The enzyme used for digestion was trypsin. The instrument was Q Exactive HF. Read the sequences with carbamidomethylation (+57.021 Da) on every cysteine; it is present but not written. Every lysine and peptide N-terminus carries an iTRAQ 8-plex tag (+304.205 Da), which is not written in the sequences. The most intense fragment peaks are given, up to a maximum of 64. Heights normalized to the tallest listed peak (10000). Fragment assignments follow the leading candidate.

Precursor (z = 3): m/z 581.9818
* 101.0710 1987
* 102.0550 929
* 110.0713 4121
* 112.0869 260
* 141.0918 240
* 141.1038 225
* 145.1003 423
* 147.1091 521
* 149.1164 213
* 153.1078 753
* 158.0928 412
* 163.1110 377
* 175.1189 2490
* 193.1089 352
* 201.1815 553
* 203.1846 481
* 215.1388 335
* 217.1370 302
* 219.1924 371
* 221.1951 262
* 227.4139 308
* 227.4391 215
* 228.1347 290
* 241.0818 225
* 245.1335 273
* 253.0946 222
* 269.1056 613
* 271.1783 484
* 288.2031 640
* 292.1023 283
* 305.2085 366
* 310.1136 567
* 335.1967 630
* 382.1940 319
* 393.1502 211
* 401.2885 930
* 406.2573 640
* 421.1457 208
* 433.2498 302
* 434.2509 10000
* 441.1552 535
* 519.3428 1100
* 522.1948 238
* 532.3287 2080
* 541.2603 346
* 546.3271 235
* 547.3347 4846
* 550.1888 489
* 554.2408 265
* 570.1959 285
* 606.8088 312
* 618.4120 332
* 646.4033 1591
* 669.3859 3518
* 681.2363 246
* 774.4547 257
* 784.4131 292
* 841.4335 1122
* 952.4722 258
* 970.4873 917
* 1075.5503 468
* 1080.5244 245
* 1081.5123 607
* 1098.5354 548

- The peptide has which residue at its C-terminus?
  Arginine (R).

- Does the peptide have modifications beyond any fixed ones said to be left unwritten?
  No, there is none to report.

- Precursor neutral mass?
  The calculation (m/z − 1.00728) × 3 returns 1742.924 Da.

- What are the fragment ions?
  y1 at 175.1189 | y2 at 288.2031 | y3 at 401.2885 | y4 at 532.3287 | y5 at 669.3859 | y5++ at 335.1967 | y6 at 784.4131 | y7 at 841.4335 | y8 at 970.4873 | y9 at 1098.5354 | b1 at 434.2509 | b2 at 547.3347 | b3 at 646.4033 | b4 at 774.4547 | b7 at 1075.5503 | b8++ at 606.8088 | y1-NH3 at 158.0928 | y2-NH3 at 271.1783 | y8-H2O at 952.4722 | y9-H2O at 1080.5244 | y9-NH3 at 1081.5123 | y9-NH3++ at 541.2603 | a1 at 406.2573 | a2 at 519.3428 | a3 at 618.4120 | int MI-CO at 217.1370 | int VQ at 228.1347 | int MI at 245.1335 | int DH at 253.0946 | int HM at 269.1056 | int GDH at 310.1136 | int GDHM at 441.1552 | Imm-Q at 101.0710 | Imm-E at 102.0550 | Imm-H at 110.0713 | Imm-R-NH3 at 112.0869

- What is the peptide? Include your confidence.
  EIVQEGDHMIIR, 99%

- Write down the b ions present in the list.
  b1, b2, b3, b4, b7 and b8.

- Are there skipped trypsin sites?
  Missed sites: 0.

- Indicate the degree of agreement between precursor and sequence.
  theoretical_mz=581.9837; error=-3.2 ppm.